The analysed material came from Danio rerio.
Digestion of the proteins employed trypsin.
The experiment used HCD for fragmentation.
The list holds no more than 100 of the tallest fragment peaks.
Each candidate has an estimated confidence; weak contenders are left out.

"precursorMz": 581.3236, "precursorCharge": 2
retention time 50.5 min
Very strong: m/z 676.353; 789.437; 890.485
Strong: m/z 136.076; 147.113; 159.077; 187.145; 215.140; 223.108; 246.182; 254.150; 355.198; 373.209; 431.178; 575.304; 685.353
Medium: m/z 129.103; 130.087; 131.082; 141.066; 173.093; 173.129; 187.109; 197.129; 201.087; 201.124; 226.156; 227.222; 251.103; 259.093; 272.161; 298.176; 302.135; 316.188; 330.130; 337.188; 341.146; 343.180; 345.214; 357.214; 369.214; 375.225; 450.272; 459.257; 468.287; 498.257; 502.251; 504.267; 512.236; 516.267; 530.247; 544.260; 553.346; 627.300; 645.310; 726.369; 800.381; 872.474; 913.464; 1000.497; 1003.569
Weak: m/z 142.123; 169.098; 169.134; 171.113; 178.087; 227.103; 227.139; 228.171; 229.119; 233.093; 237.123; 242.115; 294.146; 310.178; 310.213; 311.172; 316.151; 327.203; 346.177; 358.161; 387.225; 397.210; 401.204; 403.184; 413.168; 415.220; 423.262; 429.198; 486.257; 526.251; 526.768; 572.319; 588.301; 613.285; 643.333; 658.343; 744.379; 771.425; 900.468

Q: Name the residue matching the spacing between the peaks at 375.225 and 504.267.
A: The distance between the peaks is 129.042, which fits the residue mass of glutamate (E), 129.043.

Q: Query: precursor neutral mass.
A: Take the m/z, subtract 1.00728, multiply what remains by 2, and you get 1160.633 Da.

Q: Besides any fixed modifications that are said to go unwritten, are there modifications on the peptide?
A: No, there is none to report.

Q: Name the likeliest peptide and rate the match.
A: GTITITAEEVK
Probability correct: 0.99

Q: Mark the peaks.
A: [(129.103, "y1-H2O"), (130.087, "y1-NH3"), (131.082, "a2"), (141.066, "b2-H2O"), (147.113, "y1"), (159.077, "b2"), (173.093, "internal TA"), (187.145, "internal TI-CO"), (197.129, "internal TI-H2O"), (201.087, "internal AE"), (201.124, "internal EV-CO"), (215.140, "internal TI"), (228.171, "y2-H2O"), (229.119, "internal EV"), (246.182, "y2"), (254.150, "b3-H2O"), (259.093, "internal EE"), (272.161, "b3"), (298.176, "internal TIT-H2O"), (302.135, "internal TAE"), (316.188, "internal TIT"), (330.130, "internal AEE"), (355.198, "b4-H2O"), (357.214, "y3-H2O"), (358.161, "internal EEV"), (373.209, "b4"), (375.225, "y3"), (387.225, "internal TITA"), (415.220, "internal ITAE"), (429.198, "internal AEEV"), (431.178, "internal TAEE"), (468.287, "b5-H2O"), (486.257, "y4-H2O"), (504.267, "y4"), (572.319, "prec-H2O²⁺"), (575.304, "y5"), (658.343, "y6-H2O"), (676.353, "y6"), (771.425, "y7-H2O"), (789.437, "y7"), (872.474, "y8-H2O"), (890.485, "y8"), (1003.569, "y9")]
Apparently also in the isolation window: YSLDPENPTK (2+), giving b2 251.103, y3 345.214, y4 459.257, y5 588.301, y6 685.353, y7 800.381, y8 913.464, y9 1000.497